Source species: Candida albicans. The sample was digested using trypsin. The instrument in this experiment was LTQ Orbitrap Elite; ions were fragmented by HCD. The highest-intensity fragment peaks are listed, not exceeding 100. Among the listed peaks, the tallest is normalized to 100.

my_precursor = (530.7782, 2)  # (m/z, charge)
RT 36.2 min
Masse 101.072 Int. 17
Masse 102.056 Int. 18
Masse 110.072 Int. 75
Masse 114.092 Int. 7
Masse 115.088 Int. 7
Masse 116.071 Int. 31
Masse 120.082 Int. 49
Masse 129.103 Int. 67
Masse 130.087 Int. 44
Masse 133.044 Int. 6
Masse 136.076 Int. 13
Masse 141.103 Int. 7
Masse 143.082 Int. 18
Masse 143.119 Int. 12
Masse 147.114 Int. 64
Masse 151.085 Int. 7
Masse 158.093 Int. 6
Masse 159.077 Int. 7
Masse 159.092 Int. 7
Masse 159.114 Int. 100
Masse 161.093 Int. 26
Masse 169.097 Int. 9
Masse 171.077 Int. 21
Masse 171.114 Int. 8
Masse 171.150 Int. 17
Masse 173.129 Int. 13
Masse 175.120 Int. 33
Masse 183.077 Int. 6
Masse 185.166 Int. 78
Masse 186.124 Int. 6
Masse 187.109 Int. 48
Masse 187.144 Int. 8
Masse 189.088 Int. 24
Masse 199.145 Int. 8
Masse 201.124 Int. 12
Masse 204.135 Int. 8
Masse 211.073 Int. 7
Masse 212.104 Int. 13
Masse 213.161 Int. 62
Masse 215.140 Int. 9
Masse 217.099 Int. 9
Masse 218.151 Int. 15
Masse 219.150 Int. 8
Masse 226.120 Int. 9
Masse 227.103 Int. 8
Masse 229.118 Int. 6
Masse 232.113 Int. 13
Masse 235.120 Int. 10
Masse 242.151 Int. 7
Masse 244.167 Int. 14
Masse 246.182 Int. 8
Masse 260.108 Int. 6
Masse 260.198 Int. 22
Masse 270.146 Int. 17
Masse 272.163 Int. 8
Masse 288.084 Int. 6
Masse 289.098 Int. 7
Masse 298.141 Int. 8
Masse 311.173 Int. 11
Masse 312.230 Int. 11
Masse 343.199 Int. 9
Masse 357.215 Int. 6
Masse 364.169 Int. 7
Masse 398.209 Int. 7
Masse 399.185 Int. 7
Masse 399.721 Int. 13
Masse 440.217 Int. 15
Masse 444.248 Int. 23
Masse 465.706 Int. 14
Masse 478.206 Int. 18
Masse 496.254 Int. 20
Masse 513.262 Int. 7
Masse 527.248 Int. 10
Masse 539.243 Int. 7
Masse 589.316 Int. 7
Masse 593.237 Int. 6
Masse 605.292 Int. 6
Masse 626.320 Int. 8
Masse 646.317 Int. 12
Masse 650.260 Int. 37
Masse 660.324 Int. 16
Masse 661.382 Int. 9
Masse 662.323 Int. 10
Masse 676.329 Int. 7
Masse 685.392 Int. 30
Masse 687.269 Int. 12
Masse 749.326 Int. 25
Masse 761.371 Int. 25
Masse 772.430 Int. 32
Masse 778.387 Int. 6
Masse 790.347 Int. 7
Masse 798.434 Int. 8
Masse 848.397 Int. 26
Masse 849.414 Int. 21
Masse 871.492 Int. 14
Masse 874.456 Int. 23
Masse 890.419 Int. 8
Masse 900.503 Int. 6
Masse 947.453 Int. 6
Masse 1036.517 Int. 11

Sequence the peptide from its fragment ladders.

A precursor at m/z 530.7782 with charge 2+ means a neutral mass of 1059.542 Da.

y ions: C-terminus first, starting mass water plus a proton (19.018):
y1 147.114: +128.096 = K
y2 204.135: +57.021 = G
y3 364.169: +160.034 = C(+57.02)
y ion 478.206: +114.037 = a gap consistent with N, or G + G
y ion 593.237: +115.031 = D
y ion 650.260: +57.023 = G
y ion 749.326: +99.066 = V
y ion 848.397: +99.071 = V
Subtracting the last y ion from MH+: 212.15 = a gap that may be L/I + V (this step gives no order)

b-ion ladder, read starting at the N-terminus, from a single proton (1.007):
b2 213.161: +212.154 = a gap that may be L/I + V (this step gives no order)
b3 312.230: +99.069 = V

Partial sequence: <gap 212.154>VVGD<gap 114.037>C(cam)GK.

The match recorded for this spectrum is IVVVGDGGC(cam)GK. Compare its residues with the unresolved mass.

Gap 212.154 -> IV (212.152)
Gap 114.037 -> GG (114.043)
Total: 1059.538 Da calculated, 1059.542 Da from the precursor.

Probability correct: 99%
Fragment ions: {"y1": 147.114, "y2": 204.135, "y3": 364.169, "y5": 478.206, "y6": 593.237, "y7": 650.260, "y8": 749.326, "y9": 848.397, "b2": 213.161, "b3": 312.230, "y1-18": 129.103, "y1-17": 130.087, "y2-18": 186.124, "y2-17": 187.109, "a2": 185.166, "Imm-C(cam)": 133.044}